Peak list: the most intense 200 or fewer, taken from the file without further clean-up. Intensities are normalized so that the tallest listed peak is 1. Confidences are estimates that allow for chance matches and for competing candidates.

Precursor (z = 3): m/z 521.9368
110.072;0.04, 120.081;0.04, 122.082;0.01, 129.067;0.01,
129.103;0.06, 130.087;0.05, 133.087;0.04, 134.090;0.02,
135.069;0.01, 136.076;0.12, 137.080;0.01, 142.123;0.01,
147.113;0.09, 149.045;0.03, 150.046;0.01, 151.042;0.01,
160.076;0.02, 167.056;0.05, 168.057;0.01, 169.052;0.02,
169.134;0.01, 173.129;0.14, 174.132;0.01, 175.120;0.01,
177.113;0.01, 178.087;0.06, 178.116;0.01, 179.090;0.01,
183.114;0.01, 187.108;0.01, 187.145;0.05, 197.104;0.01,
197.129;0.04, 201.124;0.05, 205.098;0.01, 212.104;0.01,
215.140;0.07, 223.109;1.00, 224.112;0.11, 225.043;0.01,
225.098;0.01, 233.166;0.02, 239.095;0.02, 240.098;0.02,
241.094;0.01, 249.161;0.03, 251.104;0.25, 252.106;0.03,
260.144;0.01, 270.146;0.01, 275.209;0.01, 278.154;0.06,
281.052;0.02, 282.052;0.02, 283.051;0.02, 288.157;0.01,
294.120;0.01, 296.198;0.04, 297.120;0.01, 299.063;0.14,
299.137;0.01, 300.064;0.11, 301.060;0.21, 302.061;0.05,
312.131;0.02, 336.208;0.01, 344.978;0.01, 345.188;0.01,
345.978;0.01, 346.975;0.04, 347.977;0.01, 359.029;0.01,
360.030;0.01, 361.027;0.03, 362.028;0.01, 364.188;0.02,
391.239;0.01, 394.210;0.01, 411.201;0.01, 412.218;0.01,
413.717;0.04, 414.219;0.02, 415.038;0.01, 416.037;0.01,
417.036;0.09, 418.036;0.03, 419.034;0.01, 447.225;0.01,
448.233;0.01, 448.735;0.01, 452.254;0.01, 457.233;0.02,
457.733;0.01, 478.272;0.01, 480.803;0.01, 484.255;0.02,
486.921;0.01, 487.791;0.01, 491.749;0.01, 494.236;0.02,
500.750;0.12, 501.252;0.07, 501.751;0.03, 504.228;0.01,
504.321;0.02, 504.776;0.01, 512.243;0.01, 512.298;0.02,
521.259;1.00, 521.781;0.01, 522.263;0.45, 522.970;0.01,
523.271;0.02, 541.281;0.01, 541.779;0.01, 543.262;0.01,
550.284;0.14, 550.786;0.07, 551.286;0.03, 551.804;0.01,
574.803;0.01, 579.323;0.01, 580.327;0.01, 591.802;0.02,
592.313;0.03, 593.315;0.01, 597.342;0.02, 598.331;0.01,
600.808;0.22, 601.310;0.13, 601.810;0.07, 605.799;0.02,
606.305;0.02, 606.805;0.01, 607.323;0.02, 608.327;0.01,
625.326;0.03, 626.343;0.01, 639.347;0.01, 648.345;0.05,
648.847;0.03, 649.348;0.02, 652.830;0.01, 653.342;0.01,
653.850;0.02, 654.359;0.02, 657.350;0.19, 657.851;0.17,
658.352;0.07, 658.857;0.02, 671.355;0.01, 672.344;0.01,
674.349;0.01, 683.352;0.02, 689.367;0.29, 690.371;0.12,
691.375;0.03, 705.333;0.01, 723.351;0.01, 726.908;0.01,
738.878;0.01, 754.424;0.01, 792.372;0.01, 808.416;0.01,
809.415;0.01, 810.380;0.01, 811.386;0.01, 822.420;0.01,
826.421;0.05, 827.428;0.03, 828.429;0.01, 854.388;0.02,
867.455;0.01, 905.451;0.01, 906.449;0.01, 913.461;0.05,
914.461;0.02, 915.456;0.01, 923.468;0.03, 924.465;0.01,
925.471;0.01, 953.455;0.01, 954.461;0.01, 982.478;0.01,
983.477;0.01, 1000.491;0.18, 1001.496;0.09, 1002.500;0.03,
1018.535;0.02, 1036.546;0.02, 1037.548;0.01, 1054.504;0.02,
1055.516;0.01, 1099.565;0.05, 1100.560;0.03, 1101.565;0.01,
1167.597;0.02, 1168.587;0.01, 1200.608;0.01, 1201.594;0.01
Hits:
  SYLTVSSHPNSLMK, 0.99
PTMs: none
Chemical formula: C68H110N18O22S
Calculated monoisotopic mass: 1562.7763 Da
Bond coverage: 13 of 13
Species: Homo sapiens
Stretches of unproven order: none
Ions assigned: [(147.11, "y1"), (278.15, "y2"), (391.24, "y3"), (478.27, "y4"), (592.31, "y5"), (689.37, "y6"), (345.19, "y6(2+)"), (826.42, "y7"), (413.72, "y7(2+)"), (913.46, "y8"), (457.23, "y8(2+)"), (1000.49, "y9"), (500.75, "y9(2+)"), (1099.57, "y10"), (550.28, "y10(2+)"), (1200.61, "y11"), (600.81, "y11(2+)"), (657.35, "y12(2+)"), (738.88, "y13(2+)"), (251.10, "b2"), (364.19, "b3"), (129.10, "y1-18"), (130.09, "y1-17"), (260.14, "y2-18"), (671.36, "y6-18"), (672.34, "y6-17"), (808.42, "y7-18"), (982.48, "y9-18"), (491.75, "y9-18(2+)"), (541.28, "y10-18(2+)"), (591.80, "y11-18(2+)"), (648.35, "y12-18(2+)"), (447.23, "b4-18"), (223.11, "a2"), (173.13, "int TV-28"), (183.11, "int TV-18"), (187.11, "int VS"), (187.15, "int LT-28"), (197.10, "int SH-28"), (197.13, "int LT-18"), (201.12, "int TV"), (212.10, "int PN"), (215.14, "int LT"), (225.10, "int SH"), (270.15, "int TVS-18"), (288.16, "int TVS"), (294.12, "int SSH-18"), (299.14, "int PNS"), (312.13, "int SSH"), (411.20, "int VSSH"), (412.22, "int PNSL"), (543.26, "int PNSLM"), (110.07, "immonium H"), (136.08, "immonium Y"), (137.08, "immonium Y iso1"), (174.13, "int TV-28 iso1"), (224.11, "a2 iso1"), (252.11, "b2 iso1"), (414.22, "y7(2+) iso1"), (457.73, "y8(2+) iso1"), (501.25, "y9(2+) iso1"), (501.75, "y9(2+) iso2"), (550.79, "y10(2+) iso1"), (551.29, "y10(2+) iso2"), (593.32, "y5 iso1"), (601.31, "y11(2+) iso1"), (601.81, "y11(2+) iso2"), (648.85, "y12-18(2+) iso1"), (649.35, "y12-18(2+) iso2"), (657.85, "y12(2+) iso1"), (658.35, "y12(2+) iso2"), (658.86, "y12(2+) iso3"), (690.37, "y6 iso1"), (691.38, "y6 iso2"), (809.42, "y7-18 iso1"), (827.43, "y7 iso1"), (828.43, "y7 iso2"), (914.46, "y8 iso1"), (983.48, "y9-18 iso1"), (1001.50, "y9 iso1"), (1002.50, "y9 iso2"), (1100.56, "y10 iso1"), (1101.57, "y10 iso2")]

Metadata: Sample organism: Homo sapiens. The method of fragmentation was HCD.